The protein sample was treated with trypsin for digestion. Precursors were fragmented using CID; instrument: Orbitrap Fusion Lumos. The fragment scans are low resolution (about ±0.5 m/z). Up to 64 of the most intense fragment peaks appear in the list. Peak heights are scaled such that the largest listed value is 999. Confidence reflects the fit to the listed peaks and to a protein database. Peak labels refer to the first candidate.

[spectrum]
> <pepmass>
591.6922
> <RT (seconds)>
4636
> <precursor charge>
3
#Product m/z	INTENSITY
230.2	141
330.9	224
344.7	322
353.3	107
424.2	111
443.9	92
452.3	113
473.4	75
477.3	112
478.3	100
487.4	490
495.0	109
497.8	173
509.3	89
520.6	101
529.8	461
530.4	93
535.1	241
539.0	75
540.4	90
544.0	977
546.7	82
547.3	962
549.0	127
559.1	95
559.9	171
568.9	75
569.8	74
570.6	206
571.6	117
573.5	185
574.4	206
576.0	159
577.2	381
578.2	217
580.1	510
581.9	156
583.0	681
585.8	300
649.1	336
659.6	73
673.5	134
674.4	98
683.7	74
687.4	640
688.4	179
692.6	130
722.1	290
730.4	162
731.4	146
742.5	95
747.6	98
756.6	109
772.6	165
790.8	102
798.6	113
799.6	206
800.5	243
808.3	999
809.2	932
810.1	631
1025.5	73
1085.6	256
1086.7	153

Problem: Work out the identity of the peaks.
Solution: y4 = 477.3 | y6 = 687.4 | y7 = 800.5 | y9²⁺ = 495.0 | y10 = 1085.6 | y11²⁺ = 722.1 | b4²⁺ = 443.9 | b5²⁺ = 487.4 | b6²⁺ = 544.0 | b8²⁺ = 649.1 | b9²⁺ = 692.6 | b10²⁺ = 756.6 | b9-H2O²⁺ = 683.7 | b10-H2O²⁺ = 747.6 | y6²⁺ or b2²⁺ = 344.7 | parent-H2O³⁺ = 585.8

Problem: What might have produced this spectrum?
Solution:
1) (tmt)-TK(tmt)PTSLPISQSR, 99%

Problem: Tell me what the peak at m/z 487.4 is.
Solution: Ion: b5²⁺. m/z: 487.4. Corresponds to the first 5 residues (TKPTS), charge 2+.